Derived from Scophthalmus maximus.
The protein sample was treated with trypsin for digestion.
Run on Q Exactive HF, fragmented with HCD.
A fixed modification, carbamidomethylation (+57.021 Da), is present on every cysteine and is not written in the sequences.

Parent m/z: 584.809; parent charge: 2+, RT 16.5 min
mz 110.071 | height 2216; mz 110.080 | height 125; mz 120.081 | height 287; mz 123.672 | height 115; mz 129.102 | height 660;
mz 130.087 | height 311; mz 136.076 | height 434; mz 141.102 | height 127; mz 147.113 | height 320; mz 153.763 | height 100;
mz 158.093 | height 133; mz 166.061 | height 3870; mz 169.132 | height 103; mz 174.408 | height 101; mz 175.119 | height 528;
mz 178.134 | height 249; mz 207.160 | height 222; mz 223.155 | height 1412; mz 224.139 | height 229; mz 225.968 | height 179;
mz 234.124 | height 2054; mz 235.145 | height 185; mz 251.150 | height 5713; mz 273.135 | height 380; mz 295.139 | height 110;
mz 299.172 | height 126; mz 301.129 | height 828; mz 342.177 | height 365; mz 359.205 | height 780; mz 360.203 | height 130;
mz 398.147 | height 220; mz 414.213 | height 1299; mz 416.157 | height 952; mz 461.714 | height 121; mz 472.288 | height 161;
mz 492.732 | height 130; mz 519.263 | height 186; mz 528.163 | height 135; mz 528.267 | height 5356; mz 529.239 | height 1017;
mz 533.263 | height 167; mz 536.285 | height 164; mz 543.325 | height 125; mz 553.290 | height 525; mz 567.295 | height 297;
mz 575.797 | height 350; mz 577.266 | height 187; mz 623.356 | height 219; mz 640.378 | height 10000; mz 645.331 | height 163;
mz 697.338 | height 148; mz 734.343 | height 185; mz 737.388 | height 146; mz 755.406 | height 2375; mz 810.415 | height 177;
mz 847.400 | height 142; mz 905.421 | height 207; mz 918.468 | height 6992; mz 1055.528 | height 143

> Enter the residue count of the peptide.
Residues: 10.

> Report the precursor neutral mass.
The calculation (m/z − 1.00728) × 2 returns 1167.603 Da.

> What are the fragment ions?
immonium H: 110.071
immonium Y: 136.076
y1-17: 158.093
y1: 175.119
a2: 223.155
b2: 251.150
int(HY-28): 273.135
int(HY): 301.129
y3-17: 342.177
y3: 359.205
b3: 414.213
int(HYD): 416.157
y4: 472.288
y9-18(2+): 519.263
y9(2+): 528.267
b4: 529.239
y5: 543.325
y6-17: 623.356
y6: 640.378
y7-18: 737.388
y7: 755.406
b7: 810.415
y8: 918.468
y9: 1055.528

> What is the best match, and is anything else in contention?
IHYDPALPSR
Assignment confidence: 99%